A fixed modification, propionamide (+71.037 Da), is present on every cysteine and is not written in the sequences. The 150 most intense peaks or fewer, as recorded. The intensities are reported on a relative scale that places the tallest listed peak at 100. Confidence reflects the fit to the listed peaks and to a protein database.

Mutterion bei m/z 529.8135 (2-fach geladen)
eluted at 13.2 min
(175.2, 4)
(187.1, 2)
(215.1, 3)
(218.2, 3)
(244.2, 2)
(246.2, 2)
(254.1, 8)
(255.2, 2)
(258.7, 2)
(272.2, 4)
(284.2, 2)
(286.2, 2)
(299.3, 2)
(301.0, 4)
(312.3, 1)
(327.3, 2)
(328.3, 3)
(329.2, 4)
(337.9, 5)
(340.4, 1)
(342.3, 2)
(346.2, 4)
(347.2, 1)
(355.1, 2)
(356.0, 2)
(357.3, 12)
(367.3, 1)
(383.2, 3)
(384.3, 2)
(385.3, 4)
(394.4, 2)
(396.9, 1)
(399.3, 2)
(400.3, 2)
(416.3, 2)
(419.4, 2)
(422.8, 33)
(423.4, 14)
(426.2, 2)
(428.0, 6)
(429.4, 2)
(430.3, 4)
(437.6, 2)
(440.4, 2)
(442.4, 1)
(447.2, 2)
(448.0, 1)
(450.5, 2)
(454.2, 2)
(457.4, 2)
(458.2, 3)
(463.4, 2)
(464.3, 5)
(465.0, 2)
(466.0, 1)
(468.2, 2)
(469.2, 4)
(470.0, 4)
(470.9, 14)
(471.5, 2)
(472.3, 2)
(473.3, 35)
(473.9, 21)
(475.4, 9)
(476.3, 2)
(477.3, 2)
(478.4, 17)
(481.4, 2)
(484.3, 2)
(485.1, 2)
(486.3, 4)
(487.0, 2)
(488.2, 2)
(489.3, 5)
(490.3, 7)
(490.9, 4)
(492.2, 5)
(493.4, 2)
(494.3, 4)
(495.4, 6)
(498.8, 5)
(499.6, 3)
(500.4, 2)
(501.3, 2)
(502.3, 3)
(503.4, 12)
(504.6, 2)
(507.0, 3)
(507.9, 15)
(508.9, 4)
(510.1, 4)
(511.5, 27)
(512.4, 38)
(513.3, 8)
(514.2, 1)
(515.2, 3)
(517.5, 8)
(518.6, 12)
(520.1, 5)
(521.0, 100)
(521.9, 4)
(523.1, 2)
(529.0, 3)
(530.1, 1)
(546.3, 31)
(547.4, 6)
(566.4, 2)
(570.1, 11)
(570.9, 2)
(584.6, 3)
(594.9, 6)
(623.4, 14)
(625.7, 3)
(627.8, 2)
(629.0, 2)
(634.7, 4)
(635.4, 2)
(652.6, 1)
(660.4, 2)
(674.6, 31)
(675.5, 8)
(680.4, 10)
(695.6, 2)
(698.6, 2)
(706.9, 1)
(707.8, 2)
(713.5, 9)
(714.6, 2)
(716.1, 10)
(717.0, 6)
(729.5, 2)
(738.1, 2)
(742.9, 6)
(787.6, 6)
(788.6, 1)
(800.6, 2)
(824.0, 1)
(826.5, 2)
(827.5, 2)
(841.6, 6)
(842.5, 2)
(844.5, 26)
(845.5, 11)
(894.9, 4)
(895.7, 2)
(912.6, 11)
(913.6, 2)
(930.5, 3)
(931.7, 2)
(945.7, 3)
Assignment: LTGLKAEQAK (prob. 0.99)
Chemical formula: C46H83N13O15
Theoretical neutral mass: 1057.6132 Da
Backbone bonds with an ion: 9 of 9
Neutral mass: 1057.612 Da
Residues whose order the peaks leave open: none
Peak annotations:
521.0: precursor-H2O^2+
473.3: y9^2+
422.8: y8^2+
674.6: y6
546.3: y5
844.5: y8
357.3: a4
912.6: b9
845.5: y8 isotope
713.5: b7
475.4: y4
675.5: y6 isotope
254.1: b3-H2O
841.6: b8
787.6: y7
495.4: b5-H2O
547.4: y5 isotope
272.2: b3
346.2: y3
385.3: b4
218.2: y2
215.1: b2
458.2: y4-NH3
826.5: y8-H2O
913.6: b9 isotope
842.5: b8 isotope
714.6: b7 isotope
476.3: y4 isotope
788.6: y7 isotope

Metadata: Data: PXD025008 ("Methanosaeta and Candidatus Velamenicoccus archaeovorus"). Recorded for this sample: run type: fraction series; organism: Methanosaeta and Candidatus Velamenicoccus archaeovorus (enrichment culture); material: cells; medium: methanogenic medium with limonene as carbon source; extract: 10 000 S pellet (10kS cells); fraction: gel slice 02. The proteins had been digested by trypsin. Instrument and fragmentation method: LTQ Orbitrap Velos, CID. Fragment m/z values are accurate only to about 0.5.